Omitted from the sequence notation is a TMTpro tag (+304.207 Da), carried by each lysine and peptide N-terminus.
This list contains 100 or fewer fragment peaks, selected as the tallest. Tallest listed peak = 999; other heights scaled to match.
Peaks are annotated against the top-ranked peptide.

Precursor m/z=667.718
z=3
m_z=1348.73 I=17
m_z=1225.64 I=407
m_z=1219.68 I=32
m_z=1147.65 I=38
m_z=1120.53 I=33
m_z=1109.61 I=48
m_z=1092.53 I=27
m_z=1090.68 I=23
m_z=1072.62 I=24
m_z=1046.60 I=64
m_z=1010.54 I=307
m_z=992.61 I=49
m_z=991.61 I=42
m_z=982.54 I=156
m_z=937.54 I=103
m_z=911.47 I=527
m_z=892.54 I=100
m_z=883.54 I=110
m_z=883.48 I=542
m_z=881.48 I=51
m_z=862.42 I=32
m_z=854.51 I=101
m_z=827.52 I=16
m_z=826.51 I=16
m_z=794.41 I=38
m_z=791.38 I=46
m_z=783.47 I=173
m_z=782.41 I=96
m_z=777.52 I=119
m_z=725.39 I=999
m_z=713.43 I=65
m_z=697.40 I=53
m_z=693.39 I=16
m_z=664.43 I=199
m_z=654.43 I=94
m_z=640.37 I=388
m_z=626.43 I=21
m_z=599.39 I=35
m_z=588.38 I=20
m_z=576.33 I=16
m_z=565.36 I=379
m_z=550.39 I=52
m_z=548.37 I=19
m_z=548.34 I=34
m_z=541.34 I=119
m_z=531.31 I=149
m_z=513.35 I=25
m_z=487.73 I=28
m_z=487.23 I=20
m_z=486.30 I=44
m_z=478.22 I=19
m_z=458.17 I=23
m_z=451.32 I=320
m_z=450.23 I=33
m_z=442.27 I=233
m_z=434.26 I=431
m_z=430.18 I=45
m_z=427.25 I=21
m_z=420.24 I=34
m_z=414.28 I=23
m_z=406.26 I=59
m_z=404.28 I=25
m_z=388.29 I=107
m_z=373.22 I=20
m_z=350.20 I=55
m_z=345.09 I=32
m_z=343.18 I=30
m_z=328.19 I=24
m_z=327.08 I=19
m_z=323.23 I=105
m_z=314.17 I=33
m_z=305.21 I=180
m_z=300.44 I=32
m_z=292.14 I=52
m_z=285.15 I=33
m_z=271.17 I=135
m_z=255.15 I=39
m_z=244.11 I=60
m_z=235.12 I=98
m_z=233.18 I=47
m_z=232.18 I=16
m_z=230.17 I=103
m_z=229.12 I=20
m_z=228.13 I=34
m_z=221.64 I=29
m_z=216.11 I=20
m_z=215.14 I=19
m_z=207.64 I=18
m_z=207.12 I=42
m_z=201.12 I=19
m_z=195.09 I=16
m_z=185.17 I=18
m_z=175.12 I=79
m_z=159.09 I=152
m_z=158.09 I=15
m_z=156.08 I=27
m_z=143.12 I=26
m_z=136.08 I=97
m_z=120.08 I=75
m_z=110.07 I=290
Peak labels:
| m/z | ion |
|---|---|
| 175.12 | y1 +R |
| 373.22 | y3 +TP |
| 486.30 | y4 +I |
| 599.39 | y5 +I |
| 713.43 | y6 +N |
| 826.51 | y7 +I |
| 883.54 | y8 +G |
| 1046.60 | y9 +Y |
| 1147.65 | y10 +T |
| 442.27 | b1 +H |
| 221.64 | b1^2 |
| 541.34 | b2 +V |
| 271.17 | b2^2 |
| 654.43 | b3 +L |
| 783.47 | b4 +E |
| 854.51 | b5 +A |
| 158.09 | y1-NH3 |
| 255.15 | y2-NH3 |
| 937.54 | b6-H2O |
| 414.28 | a1 |
| 513.35 | a2 |
| 626.43 | a3 |
| 285.15 | internal-GIN |
| 314.17 | internal-LEA |
| 110.07 | H immonium |
| 136.08 | Y immonium |
| 305.21 | whole tag |
| 827.52 | y7 isotope |
Likeliest peptide: HVLEATYGINIITPR
Match confidence: 99%
Modifications: only the fixed ones
Molecular formula: C85[13C]7H150N22[15N]2O25
Theoretical neutral mass: 2000.1380 Da
Cleavages seen: 13 of 14
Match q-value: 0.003
Neutral mass: 2000.132 Da
Residues whose order the peaks leave open: T13-P14
Likely interfering peptide: EPHGWVVDLVNK (3+), giving y1 451.32, b2 531.31, y2 565.36, y3 664.43, b4 725.39, y4 777.52, y5 892.54, b5 911.47, y6 991.61, b6 1010.54, y7 1090.68, b7 1109.61

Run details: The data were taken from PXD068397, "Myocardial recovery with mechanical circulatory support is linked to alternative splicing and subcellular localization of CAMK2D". The sample was taken from Homo sapiens. Proteolysis was carried out with trypsin. Mass spectrometer used: Q Exactive HF-X. Peaks come from MaxQuant's processed lists, in which most multiply charged fragments are given as 1+.